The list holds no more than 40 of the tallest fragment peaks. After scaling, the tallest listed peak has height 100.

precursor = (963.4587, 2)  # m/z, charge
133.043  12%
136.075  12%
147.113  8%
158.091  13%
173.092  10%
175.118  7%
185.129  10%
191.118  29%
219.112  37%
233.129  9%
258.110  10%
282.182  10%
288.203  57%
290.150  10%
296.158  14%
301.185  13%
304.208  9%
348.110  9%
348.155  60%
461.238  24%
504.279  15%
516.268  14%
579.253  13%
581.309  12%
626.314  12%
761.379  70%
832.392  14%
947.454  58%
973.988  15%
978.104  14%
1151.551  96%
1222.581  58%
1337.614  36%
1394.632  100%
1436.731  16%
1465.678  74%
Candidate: AFELAGDAGFWGAETDIR [very high, 99%]
Molecular formula: C87H124N22O28
Calculated monoisotopic mass: 1924.8955 Da
Precursor error: +3.8 ppm
Bond coverage: 13 of 17
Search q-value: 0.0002
Species: Anaerostipes caccae
Observed mass: 1924.903 Da
Fragment matches:
mz,ion
1394.632,y13
1151.551,y10
1465.678,y14
761.379,y7
348.155,b3
1222.581,y11
947.454,y8
288.203,y2
219.112,b2
1337.614,y12
191.118,a2
461.238,b4
504.279,y4
832.392,b9
158.091,y1-NH3
185.129,internal LA
258.110,internal GAE
175.118,y1

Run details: Organisms in this study: Anaerostipes caccae and Pseudoramibacter alactolyticus. Conditions of this sample: material: cells; time: mid-exponential phase. Digestion of the proteins employed trypsin. Note that the data were acquired on Q Exactive with HCD fragmentation.